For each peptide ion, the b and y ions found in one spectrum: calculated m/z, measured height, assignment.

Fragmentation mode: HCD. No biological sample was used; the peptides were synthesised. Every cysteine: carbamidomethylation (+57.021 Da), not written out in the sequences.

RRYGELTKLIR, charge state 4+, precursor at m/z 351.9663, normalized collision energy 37
157.108:6 = b2++
175.119:53 = y1
238.640:1 = b3++
267.151:13 = b4++
288.203:54 = y2
313.210:2 = b2
331.672:100 = b5++
373.221:1 = b9+++
388.214:9 = b6++
401.287:67 = y3
438.738:4 = b7++
502.785:9 = b8++
529.382:13 = y4
533.294:3 = b4
630.430:3 = y5
662.337:6 = b5
775.421:2 = b6

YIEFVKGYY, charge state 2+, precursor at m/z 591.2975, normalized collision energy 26
182.081:20 = y1
277.155:65 = b2
345.145:2 = y2
402.166:1 = y3
406.197:17 = b3
500.761:3 = b8++
509.766:5 = y8++
530.261:26 = y4
553.266:4 = b4
629.329:18 = y5
652.334:2 = b5
776.398:31 = y6
837.451:3 = b7
905.440:100 = y7
1000.514:7 = b8
1018.524:8 = y8

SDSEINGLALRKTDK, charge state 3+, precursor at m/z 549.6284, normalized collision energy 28
147.113:4 = y1
203.066:37 = b2
262.140:2 = y2
290.098:7 = b3
363.187:2 = y3
416.256:1 = y7++
419.141:6 = b4
501.309:10 = y9++
558.330:42 = y10++
614.872:59 = y11++
647.383:1 = y5
679.394:23 = y12++
722.910:100 = y13++
750.886:2 = b14++
760.468:1 = y6
780.423:12 = y14++
831.505:3 = y7
1001.610:2 = y9
1115.653:2 = y10

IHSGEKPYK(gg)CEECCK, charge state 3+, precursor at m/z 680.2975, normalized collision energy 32
147.113:4 = y1
251.150:45 = b2
307.143:10 = y2
338.182:6 = b3
467.174:6 = y3
564.218:2 = y7++
596.217:5 = y4
694.276:11 = y9++
725.259:3 = y5
758.323:8 = y10++
851.355:17 = y12++
885.290:16 = y6
894.871:100 = y13++
963.401:4 = y14++
1127.428:7 = y7
1387.544:22 = y9